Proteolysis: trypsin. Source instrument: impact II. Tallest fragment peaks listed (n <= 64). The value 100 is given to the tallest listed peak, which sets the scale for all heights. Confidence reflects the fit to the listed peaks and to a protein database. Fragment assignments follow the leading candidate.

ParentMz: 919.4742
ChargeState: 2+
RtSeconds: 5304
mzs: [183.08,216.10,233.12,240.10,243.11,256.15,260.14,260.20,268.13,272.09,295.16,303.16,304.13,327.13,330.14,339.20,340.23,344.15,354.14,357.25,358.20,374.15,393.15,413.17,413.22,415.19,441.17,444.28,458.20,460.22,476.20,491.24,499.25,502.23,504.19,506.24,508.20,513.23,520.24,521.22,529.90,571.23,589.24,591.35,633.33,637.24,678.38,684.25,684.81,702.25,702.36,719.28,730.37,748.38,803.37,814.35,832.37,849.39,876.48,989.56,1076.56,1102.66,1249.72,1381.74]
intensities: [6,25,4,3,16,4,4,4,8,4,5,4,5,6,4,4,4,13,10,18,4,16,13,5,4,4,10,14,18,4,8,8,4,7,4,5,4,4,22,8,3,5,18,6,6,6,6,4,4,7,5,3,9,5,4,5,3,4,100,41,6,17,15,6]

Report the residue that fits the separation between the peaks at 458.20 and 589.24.
Gap of 131.04 observed, consistent with residue mass 131.04 for methionine (M).

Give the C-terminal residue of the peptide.
Lysine, i.e. K.

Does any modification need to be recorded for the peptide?
No, there is none to report.

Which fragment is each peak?
b2+ 216.10 | QN internal 243.11 | y2+ 260.20 | b3-NH3+ 327.13 | b3+ 344.15 | y3+ 357.25 | QNM internal 374.15 | b4-NH3+ 441.17 | y4+ 444.28 | b4+ 458.20 | NMFL internal 506.24 | PTSFS internal 520.24 | QNMF internal 521.22 | b5-H2O+ 571.23 | b5+ 589.24 | y5+ 591.35 | y6+ 678.38 | b6-NH3+ 719.28 | b7-NH3+ 832.37 | b7+ 849.39 | y8+ 876.48 | y9+ 989.56 | y10+ 1102.66 | y11+ 1249.72

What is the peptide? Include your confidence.
SQQNMFLIPTSFSPLK [99%]